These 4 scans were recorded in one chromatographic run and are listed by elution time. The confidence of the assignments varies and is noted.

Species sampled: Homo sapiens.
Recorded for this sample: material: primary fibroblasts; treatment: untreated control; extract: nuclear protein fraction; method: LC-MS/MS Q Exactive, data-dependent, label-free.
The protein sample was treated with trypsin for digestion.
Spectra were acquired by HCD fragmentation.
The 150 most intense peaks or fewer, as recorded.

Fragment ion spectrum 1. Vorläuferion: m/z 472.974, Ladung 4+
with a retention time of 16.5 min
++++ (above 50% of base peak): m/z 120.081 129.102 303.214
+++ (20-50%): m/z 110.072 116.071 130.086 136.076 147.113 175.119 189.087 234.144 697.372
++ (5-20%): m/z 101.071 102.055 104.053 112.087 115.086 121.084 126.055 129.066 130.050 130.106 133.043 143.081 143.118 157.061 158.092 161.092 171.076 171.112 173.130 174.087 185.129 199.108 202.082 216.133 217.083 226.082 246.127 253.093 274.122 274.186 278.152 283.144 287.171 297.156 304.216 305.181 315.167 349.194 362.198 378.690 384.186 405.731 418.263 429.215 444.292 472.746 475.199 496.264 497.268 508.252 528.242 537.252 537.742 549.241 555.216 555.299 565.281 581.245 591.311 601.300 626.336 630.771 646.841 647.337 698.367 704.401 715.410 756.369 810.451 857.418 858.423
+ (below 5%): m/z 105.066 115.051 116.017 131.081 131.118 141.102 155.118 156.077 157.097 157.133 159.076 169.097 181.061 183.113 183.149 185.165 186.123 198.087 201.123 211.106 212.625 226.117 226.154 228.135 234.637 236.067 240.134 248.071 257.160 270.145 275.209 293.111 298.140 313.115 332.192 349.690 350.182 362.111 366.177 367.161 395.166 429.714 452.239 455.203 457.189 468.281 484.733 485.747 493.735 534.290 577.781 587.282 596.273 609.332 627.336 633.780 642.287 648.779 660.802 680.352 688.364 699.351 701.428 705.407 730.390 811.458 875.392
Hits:
  NSLC(cam)IENSC(cam)IAAHDKR at M+1 (50%)
  NSLC(cam)IEN(deam)SC(cam)IAAHDKR (40%)
The 1 Da shift has two readings: isotope or deamidation.
Fragment ions (top candidate):
* 102.055 = immonium E
* 110.072 = immonium H
* 112.087 = immonium R-NH3
* 133.043 = immonium C(cam)
* 158.092 = y_1-NH3
* 174.087 = a_2
* 175.119 = y_1
* 202.082 = b_2
* 278.152 = y_4(2+)
* 287.171 = a_3
* 297.156 = b_3-H2O
* 298.140 = b_3-NH3
* 303.214 = y_2
* 304.216 = y_2 isotope
* 315.167 = b_3
* 349.194 = y_6(2+)
* 362.111 = int NSC(cam)
* 395.166 = int AAHD
* 405.731 = y_7(2+)
* 457.189 = b_4-H2O
* 475.199 = b_4
* 485.747 = y_8(2+)
* 555.299 = y_4
* 577.781 = y_10-NH3(2+)
* 626.336 = y_5
* 627.336 = y_5 isotope
* 642.287 = y_11-NH3(2+)
* 680.352 = y_6-NH3
* 697.372 = y_6
* 810.451 = y_7
* 811.458 = y_7 isotope

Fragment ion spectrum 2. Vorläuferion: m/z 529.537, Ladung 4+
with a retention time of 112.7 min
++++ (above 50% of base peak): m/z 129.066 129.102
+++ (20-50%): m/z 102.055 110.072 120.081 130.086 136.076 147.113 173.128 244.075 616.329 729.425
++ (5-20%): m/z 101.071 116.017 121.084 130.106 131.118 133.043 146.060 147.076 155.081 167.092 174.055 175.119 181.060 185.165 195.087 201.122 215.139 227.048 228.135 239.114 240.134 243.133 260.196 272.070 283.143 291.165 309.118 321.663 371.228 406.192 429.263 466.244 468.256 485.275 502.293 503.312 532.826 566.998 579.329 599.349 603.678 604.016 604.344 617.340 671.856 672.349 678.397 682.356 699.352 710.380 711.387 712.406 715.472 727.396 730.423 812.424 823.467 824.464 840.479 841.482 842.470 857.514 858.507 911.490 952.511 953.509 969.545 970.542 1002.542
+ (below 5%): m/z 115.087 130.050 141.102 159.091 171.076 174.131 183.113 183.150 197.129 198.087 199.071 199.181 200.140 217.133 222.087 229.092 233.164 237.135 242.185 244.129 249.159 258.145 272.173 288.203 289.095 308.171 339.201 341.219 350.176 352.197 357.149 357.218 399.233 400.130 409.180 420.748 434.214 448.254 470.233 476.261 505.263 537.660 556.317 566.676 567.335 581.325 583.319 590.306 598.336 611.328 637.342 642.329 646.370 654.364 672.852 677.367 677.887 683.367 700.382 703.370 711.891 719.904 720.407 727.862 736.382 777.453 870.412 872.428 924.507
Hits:
  EC(cam)QSLRLELEKLNNQLK (90%)
Fragment ions:
* 101.071 = immonium Q
* 102.055 = a_1
* 129.102 = y_1-H2O
* 130.086 = y_1-NH3
* 130.106 = y_1-H2O isotope
* 133.043 = immonium C(cam)
* 147.113 = y_1
* 242.185 = y_2-H2O
* 260.196 = y_2
* 272.070 = b_2-H2O
* 357.149 = int NNQ
* 371.228 = y_3-NH3
* 399.233 = int RLE
* 400.130 = b_3-H2O
* 420.748 = y_7-NH3(2+)
* 429.263 = y_7(2+)
* 470.233 = int LNNQ
* 485.275 = y_4-NH3
* 502.293 = y_4
* 537.660 = y_13(3+)
* 566.676 = y_14(3+)
* 616.329 = y_5
* 712.406 = y_6-NH3
* 729.425 = y_6
* 730.423 = y_6 isotope
* 840.479 = y_7-NH3
* 857.514 = y_7
* 870.412 = b_7-NH3
* 969.545 = y_8-NH3
* 970.542 = y_8-NH3 isotope

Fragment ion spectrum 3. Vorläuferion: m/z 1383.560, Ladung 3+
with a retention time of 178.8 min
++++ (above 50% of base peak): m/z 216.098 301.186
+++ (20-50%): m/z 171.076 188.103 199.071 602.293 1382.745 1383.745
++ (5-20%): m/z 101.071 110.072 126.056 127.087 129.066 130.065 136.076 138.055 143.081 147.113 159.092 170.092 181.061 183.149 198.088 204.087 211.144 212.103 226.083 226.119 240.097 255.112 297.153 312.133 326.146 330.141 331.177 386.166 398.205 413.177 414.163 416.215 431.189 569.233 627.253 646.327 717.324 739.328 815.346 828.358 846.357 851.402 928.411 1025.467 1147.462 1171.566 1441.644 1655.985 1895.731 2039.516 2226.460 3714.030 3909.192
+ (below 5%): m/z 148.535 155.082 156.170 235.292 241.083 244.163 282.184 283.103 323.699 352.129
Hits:
  NTNTPNN(deam)WDTAFGHPQAYQGPATGDDDDWDEDWDGPK (25%)
  NTNTPN(deam)NWDTAFGHPQAYQGPATGDDDDWDEDWDGPK (25%)
  NTNTPNNWDTAFGHPQAYQ(deam)GPATGDDDDWDEDWDGPK (20%)
  NTNTPNNWDTAFGHPQ(deam)AYQGPATGDDDDWDEDWDGPK (15%)
Same sequence; the site is what is uncertain.
Fragment ions (top candidate):
* 101.071 = immonium Q
* 110.072 = immonium H
* 127.087 = int GP-CO
* 136.076 = immonium Y
* 147.113 = y_1
* 155.082 = int GP
* 159.092 = immonium W
* 188.103 = a_2
* 198.088 = b_2-H2O
* 199.071 = b_2-NH3
* 212.103 = int PN
* 216.098 = b_2
* 226.119 = int PQ
* 244.163 = y_2
* 297.153 = int PQA
* 301.186 = y_3
* 312.133 = b_3-H2O
* 330.141 = b_3
* 398.205 = y_4-H2O
* 413.177 = b_4-H2O
* 414.163 = b_4-NH3
* 416.215 = y_4
* 431.189 = b_4
* 602.293 = y_5
* 717.324 = y_6
* 828.358 = y_7-H2O
* 846.357 = y_7
* 1147.462 = y_9

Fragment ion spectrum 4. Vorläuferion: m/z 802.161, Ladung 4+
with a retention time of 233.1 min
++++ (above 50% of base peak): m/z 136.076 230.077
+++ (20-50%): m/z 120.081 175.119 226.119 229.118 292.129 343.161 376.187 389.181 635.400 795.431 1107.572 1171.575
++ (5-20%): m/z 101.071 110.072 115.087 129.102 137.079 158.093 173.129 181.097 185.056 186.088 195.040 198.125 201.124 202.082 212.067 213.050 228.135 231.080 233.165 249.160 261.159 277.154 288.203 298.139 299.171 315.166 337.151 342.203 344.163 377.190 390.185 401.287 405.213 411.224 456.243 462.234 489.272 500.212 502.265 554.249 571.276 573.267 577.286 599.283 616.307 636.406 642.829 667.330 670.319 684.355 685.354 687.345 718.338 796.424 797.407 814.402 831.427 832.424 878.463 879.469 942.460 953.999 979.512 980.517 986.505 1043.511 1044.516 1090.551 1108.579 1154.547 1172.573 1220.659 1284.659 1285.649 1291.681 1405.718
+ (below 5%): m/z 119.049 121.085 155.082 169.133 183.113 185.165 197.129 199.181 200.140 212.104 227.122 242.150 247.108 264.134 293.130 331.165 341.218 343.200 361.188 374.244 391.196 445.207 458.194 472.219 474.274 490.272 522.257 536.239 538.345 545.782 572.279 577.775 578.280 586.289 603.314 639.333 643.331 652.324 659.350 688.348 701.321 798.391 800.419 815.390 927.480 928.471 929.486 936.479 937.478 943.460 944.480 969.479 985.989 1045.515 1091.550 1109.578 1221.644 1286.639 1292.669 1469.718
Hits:
  DNIIDLFLYQPQYLNAIQTM(ox)C(cam)PHILR (99%)
Fragment ions:
* 101.071 = immonium Q
* 110.072 = immonium H
* 120.081 = immonium F
* 121.085 = immonium F isotope
* 136.076 = immonium Y
* 137.079 = immonium Y isotope
* 158.093 = y_1-NH3
* 175.119 = y_1
* 186.088 = int NA
* 198.125 = int QP-CO
* 200.140 = int NI-CO
* 201.124 = int ID-CO
* 202.082 = a_2
* 212.067 = b_2-H2O
* 213.050 = b_2-NH3
* 226.119 = int QP
* 227.122 = int QP isotope
* 228.135 = int NI
* 229.118 = int ID
* 230.077 = b_2
* 231.080 = b_2 isotope
* 242.150 = int IQ
* 249.160 = int LY-CO
* 261.159 = y_4-NH3(2+)
* 264.134 = int YQ-CO
* 277.154 = int LY
* 288.203 = y_2
* 292.129 = int YQ
* 293.130 = int YQ isotope
* 299.171 = int LNA
* 315.166 = a_3
* 341.218 = int NII
* 342.203 = int IID
* 343.161 = b_3
* 343.200 = int IQT
* 344.163 = b_3 isotope
* 374.244 = int LFL
* 376.187 = int DLF
* 377.190 = int DLF isotope
* 389.181 = int YQP
* 390.185 = int YQP isotope
* 391.196 = y_9(3+)
* 401.287 = y_3
* 405.213 = int LYQ
* 456.243 = b_4
* 462.234 = int YLNA
* 489.272 = int IDLF
* 490.272 = int IDLF isotope
* 502.265 = int LYQP
* 522.257 = y_8(2+)
* 538.345 = y_4
* 554.249 = b_5-NH3
* 571.276 = b_5
* 572.279 = b_5 isotope
* 577.286 = y_9-H2O(2+)
* 577.775 = y_9-NH3(2+)
* 578.280 = y_9-NH3(2+) isotope
* 586.289 = y_9(2+)
* 616.307 = int PQYLN
* 635.400 = y_5
* 636.406 = y_5 isotope
* 642.829 = y_10(2+)
* 643.331 = y_10(2+) isotope
* 667.330 = b_6-NH3
* 684.355 = b_6
* 685.354 = b_6 isotope
* 687.345 = int PQYLNA
* 688.348 = int PQYLNA isotope
* 795.431 = y_6
* 814.402 = b_7-NH3
* 831.427 = b_7
* 832.424 = b_7 isotope
* 878.463 = y_7-CH4SO
* 879.469 = y_7-CH4SO isotope
* 927.480 = b_8-NH3
* 928.471 = y_15-H2O(2+)
* 937.478 = y_15(2+)
* 942.460 = y_7
* 943.460 = y_7 isotope
* 953.999 = y_16-CH4SO(2+)
* 979.512 = y_8-CH4SO
* 980.517 = y_8-CH4SO isotope
* 985.989 = y_16(2+)
* 1043.511 = y_8
* 1044.516 = y_8 isotope
* 1045.515 = y_8 2nd isotope
* 1090.551 = b_9-NH3
* 1091.550 = b_9-NH3 isotope
* 1107.572 = b_9
* 1108.579 = b_9 isotope
* 1109.578 = b_9 2nd isotope
* 1154.547 = y_9-NH3
* 1171.575 = y_9
* 1172.573 = y_9 isotope
* 1220.659 = y_10-CH4SO
* 1284.659 = y_10
* 1469.718 = y_12